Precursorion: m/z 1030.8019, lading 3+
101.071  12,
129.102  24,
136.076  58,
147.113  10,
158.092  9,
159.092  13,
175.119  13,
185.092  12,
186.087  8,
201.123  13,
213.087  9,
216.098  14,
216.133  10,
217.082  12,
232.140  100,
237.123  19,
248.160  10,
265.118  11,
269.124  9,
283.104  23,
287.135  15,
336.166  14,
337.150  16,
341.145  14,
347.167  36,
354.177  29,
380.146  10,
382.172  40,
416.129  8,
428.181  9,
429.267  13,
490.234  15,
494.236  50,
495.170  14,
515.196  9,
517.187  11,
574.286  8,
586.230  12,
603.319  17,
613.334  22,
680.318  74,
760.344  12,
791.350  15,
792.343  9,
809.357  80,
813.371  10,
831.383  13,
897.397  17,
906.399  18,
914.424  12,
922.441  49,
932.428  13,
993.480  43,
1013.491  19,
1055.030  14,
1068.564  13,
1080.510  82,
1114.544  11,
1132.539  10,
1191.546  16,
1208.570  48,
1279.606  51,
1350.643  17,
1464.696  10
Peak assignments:
101.071	imm Q
136.076	imm Y
158.092	y1-NH3
159.092	imm W
175.119	y1
186.087	NA internal
201.123	TV internal
213.087	b2-H2O
216.098	TN internal
216.133	SK internal
217.082	DT internal
232.140	y2
237.123	TY-CO internal
265.118	TY internal
269.124	TNA-H2O internal
287.135	TNA internal
341.145	b4-H2O
347.167	y3
380.146	TYD internal
428.181	b5-H2O
494.236	y4
495.170	TYDD internal
574.286	b6
680.318	y5
760.344	b8
791.350	y6-H2O
809.357	y6
813.371	b9-H2O
831.383	b9
897.397	b18-H2O++
906.399	b18++
914.424	b10-H2O
922.441	y7
932.428	b10
993.480	y8
1013.491	b11-H2O
1080.510	y9
1114.544	b12-H2O
1132.539	b12
1191.546	y10-NH3
1208.570	y10
1279.606	y11
1350.643	y12
1464.696	y13
Best match: ETGASKGEATVTYDDTNAAQSAIEWFDGR
ID confidence: 99%
Alternatives: none
Mods: none; Chemical formula: C131H196N36O51; Backbone bonds with an ion: 18 of 28; Source protein: RNA-binding protein cabeza (caz, Q27294); Order not shown by the fragments: E1-K6, G7-E8, V11-T12, Y13-T16

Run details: The sample derives from Drosophila melanogaster. Digestion protease: trypsin. Acquisition: HCD on Q Exactive.